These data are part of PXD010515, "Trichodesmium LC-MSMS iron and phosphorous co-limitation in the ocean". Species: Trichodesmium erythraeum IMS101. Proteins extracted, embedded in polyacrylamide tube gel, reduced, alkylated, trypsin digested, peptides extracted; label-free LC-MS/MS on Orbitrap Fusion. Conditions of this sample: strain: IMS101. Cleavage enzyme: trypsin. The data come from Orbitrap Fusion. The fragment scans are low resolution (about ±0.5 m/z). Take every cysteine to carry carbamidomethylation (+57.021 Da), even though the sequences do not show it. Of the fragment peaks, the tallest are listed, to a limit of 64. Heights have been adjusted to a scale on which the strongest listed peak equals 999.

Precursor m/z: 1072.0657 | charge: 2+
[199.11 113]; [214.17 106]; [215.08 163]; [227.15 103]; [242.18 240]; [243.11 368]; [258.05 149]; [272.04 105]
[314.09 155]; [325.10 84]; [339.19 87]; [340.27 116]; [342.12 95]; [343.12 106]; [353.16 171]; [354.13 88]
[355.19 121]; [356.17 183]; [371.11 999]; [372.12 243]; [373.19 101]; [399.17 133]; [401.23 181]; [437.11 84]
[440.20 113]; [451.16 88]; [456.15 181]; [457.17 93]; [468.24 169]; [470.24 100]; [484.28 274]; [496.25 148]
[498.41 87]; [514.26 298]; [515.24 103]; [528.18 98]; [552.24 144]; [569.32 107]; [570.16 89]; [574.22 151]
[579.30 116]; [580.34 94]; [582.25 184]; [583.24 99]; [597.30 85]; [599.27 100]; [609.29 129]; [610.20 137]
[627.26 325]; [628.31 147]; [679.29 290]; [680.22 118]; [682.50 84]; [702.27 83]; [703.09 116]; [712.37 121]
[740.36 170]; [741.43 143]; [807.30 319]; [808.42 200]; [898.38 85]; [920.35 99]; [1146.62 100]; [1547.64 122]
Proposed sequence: IEQILN(deam)GVELLLKPTDMES, probability 98%
Chemical formula: C94H159N21O33S | Calculated monoisotopic mass: 2142.1130 Da | Mass error: +1.8 ppm | Cleavages seen: 10 of 18 | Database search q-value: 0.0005 | From protein: mRNA interferase (Tery_0630, Q118K2) | Protein's organism: Trichodesmium erythraeum | Order not shown by the fragments: I1-E2, G7-E9, T15-S19
Fragment annotation:
* 215.08 = a(2)
* 243.11 = b(2)
* 343.12 = a(3)
* 353.16 = b(3)-H2O
* 371.11 = b(3)
* 372.12 = b(3) iso1
* 484.28 = b(4)
* 569.32 = a(5)
* 579.30 = b(5)-H2O
* 582.25 = y(5)
* 597.30 = b(5)
* 679.29 = y(6)
* 680.22 = y(6) iso1
* 712.37 = b(6)
* 807.30 = y(7)
* 808.42 = y(7) iso1
* 920.35 = y(8)
* 1146.62 = y(10)